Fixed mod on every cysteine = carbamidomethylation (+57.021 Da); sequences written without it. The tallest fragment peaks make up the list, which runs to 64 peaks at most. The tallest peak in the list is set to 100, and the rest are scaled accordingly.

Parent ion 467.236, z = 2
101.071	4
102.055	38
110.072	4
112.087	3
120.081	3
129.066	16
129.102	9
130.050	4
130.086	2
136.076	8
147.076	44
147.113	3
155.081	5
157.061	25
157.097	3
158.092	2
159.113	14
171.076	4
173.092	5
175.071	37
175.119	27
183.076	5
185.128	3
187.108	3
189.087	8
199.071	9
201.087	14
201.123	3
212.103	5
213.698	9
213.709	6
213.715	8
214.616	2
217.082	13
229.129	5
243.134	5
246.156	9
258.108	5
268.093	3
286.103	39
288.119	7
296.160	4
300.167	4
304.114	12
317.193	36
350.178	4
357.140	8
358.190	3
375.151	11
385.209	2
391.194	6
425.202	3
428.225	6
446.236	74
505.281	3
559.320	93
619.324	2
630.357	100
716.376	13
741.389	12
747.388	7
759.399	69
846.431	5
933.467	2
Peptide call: SSEALEAAR [confident, 99%]
Modifications: none | Chemical formula: C37H64N12O16 | Theoretical neutral mass: 932.4563 Da | Bonds covered: 8 of 8 | Measured neutral mass: 932.457 Da | Peptide ends: one end was not made by the enzyme
Peaks accounted for:
175.119	y1 +R
246.156	y2 +A
317.193	y3 +A
446.236	y4 +E
559.320	y5 +L
630.357	y6 +A
759.399	y7 +E
846.431	y8 +S
175.071	b2 +SS
304.114	b3 +E
375.151	b4 +A
158.092	y1-NH3
229.129	y2-NH3
300.167	y3-NH3
428.225	y4-H2O
214.616	y4-H2O^2
741.389	y7-H2O
157.061	b2-H2O
286.103	b3-H2O
357.140	b4-H2O
147.076	a2
933.467	parent
173.092	int EA-CO
183.076	int EA-H2O
185.128	int AL
189.087	int SE-CO
199.071	int SE-H2O
201.087	int EA
217.082	int SE
243.134	int LE
288.119	int SEA
385.209	int ALEA
102.055	Imm-E
112.087	Imm-R-NH3

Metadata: The sample is from Homo sapiens. enzyme=trypsin. Spectra were acquired on Q Exactive HF. The peak lists were processed by MaxQuant, which moves fragments of known charge to their 1+ m/z.